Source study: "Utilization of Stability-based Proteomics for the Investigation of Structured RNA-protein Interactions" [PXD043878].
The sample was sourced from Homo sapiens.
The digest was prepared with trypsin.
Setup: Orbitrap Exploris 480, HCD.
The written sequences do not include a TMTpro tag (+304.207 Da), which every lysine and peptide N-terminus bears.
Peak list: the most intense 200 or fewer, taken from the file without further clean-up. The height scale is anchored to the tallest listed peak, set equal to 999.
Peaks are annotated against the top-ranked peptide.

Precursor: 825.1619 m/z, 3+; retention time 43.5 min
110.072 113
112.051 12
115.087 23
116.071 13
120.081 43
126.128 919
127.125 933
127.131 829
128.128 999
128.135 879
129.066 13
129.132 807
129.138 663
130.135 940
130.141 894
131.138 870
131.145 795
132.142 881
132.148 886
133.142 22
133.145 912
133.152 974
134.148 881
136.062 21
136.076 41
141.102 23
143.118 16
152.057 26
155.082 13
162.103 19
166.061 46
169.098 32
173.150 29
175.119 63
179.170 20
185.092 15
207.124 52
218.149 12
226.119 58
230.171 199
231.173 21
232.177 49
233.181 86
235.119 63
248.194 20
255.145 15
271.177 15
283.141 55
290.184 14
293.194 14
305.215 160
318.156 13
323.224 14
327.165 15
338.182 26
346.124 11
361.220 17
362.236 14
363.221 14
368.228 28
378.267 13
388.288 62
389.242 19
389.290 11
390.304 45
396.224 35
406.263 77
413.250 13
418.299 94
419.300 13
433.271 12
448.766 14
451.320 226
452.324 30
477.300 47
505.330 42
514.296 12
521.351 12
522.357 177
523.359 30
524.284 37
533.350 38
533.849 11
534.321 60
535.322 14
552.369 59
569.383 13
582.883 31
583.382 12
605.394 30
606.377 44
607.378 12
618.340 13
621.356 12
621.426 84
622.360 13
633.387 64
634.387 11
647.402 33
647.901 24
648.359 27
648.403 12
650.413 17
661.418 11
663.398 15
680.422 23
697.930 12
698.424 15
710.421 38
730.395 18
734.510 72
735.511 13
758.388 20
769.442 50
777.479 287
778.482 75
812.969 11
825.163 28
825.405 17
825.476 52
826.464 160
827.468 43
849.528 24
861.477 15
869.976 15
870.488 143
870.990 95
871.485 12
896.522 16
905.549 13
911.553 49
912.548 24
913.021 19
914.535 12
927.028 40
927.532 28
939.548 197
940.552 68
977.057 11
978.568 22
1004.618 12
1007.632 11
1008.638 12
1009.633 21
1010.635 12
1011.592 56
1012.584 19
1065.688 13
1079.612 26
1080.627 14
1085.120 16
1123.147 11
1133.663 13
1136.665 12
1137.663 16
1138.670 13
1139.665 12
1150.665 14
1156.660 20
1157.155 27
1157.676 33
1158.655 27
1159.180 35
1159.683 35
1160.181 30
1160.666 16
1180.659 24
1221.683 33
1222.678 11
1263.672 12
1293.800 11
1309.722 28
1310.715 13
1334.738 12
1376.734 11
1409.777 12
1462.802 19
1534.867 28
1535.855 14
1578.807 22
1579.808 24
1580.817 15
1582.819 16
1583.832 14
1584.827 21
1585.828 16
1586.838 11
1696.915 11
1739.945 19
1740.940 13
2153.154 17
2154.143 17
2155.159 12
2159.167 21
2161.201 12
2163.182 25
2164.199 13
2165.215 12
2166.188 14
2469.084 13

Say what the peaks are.
451.32 y1+ | 522.36 y2+ | 621.43 y3+ | 734.51 y4+ | 1309.72 y9+ | 406.26 b1+ | 477.30 b2+ | 534.32 b3+ | 633.39 b4+ | 1065.69 b5+ | 533.35 b5++ | 582.88 b6++ | 1293.80 b7+ | 647.40 b7++ | 697.93 b8++ | 812.97 b10++ | 870.49 b11++ | 927.03 b12++ | 505.33 y2-NH3+ | 861.48 b11-H2O++ | 378.27 a1+ | 605.39 a4+ | 825.16 precursor+++ | 346.12 int TED | 661.42 int KVE | 305.22 tag ion | 126.13 reporter | 127.13 reporter | 127.13 reporter | 128.13 reporter | 128.14 reporter | 129.13 reporter | 129.14 reporter | 130.14 reporter | 130.14 reporter | 131.14 reporter | 131.15 reporter | 132.14 reporter | 132.15 reporter | 133.14 reporter | 133.15 reporter | 133.15 reporter | 134.15 reporter | 452.32 y1+ 13C | 523.36 y2+ 13C | 533.85 b5++ 13C | 535.32 b3+ 13C | 583.38 b6++ 13C | 634.39 b4+ 13C | 647.90 b7++ 13C | 648.40 b7++ 13C2 | 735.51 y4+ 13C | 870.99 b11++ 13C | 871.49 b11++ 13C2 | 927.53 b12++ 13C | 1310.72 y9+ 13C

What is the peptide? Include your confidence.
1. TAGVKVETTEDLVAK: 0.99

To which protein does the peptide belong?
Electron transfer flavoprotein subunit beta (ETFB, P38117), residues 234 to 248.

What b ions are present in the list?
b1, b2, b3, b4, b5, b6, b7, b8, b10, b11 and b12.

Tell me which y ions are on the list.
y1, y2, y3, y4 and y9.

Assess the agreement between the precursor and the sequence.
The m/z should be 825.1613 in theory, so the error is +0.7 ppm.